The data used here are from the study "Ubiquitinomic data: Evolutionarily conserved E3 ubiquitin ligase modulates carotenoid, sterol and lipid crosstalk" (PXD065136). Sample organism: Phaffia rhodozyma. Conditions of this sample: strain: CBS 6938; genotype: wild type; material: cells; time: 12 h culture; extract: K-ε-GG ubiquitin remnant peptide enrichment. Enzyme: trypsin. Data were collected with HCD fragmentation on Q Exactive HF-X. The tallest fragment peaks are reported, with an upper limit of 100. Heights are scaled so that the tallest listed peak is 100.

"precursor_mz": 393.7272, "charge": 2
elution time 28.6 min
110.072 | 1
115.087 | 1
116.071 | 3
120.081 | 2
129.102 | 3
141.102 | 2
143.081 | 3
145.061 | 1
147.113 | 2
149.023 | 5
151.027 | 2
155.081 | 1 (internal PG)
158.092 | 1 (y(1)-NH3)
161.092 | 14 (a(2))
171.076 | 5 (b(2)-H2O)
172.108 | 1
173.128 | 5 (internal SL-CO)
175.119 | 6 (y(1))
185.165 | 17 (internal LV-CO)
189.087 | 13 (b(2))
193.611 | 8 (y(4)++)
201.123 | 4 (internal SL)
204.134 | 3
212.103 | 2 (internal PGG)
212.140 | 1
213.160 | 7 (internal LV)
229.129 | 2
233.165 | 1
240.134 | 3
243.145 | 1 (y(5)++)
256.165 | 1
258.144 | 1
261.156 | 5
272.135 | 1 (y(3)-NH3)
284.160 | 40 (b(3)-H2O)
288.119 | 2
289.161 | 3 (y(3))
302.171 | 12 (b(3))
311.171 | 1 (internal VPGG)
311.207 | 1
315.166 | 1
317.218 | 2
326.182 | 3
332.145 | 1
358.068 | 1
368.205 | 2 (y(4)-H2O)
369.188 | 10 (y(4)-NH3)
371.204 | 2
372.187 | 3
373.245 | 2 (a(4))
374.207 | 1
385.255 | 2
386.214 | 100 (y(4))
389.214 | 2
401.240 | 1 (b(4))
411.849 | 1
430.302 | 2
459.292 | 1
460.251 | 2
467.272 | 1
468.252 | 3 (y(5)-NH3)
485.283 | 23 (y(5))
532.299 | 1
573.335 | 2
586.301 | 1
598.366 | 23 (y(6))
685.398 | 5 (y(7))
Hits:
  TSLVPGGR 99%
Modifications: none
Calculated mass: 785.4396 Da
Mass error: +0.4 ppm
Share of listed intensity explained: 79%
Bond coverage: 6 of 7
Taxon: Phaffia rhodozyma